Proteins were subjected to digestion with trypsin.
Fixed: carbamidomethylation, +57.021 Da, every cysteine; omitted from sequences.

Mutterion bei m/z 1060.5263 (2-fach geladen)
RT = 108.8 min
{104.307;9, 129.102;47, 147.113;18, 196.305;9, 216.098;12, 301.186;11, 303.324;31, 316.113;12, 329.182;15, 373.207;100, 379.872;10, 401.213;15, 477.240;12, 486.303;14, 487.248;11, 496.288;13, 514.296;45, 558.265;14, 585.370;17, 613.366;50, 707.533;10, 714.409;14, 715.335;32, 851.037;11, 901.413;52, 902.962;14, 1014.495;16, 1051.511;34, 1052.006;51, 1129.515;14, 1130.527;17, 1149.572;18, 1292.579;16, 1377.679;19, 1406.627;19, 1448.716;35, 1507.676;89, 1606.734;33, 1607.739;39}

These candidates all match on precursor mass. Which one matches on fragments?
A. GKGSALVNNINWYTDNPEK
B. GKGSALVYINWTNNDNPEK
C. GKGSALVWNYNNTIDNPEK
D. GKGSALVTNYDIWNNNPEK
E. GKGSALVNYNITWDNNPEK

Answer: D (GKGSALVTNYDIWNNNPEK). How many b and y ions does each candidate match? 8 for A, 8 for B, 8 for C, 15 for D and 8 for E.

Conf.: near certain
Annotated peaks: 147.113 is y1 | 373.207 is y3 | 487.248 is y4 | 715.335 is y6 | 901.413 is y7 | 1014.495 is y8 | 1129.515 is y9 | 1292.579 is y10 | 1406.627 is y11 | 1507.676 is y12 | 1606.734 is y13 | 401.213 is b5 | 514.296 is b6 | 613.366 is b7 | 714.409 is b8 | 129.102 is y1-H2O | 496.288 is b6-H2O | 486.303 is a6 | 585.370 is a7 | 1051.511 is precursor-H2O^2+ | 1052.006 is precursor-NH3^2+ | 216.098 is internal TN | 329.182 is internal GSAL | 1130.527 is y9 isotope | 1607.739 is y13 isotope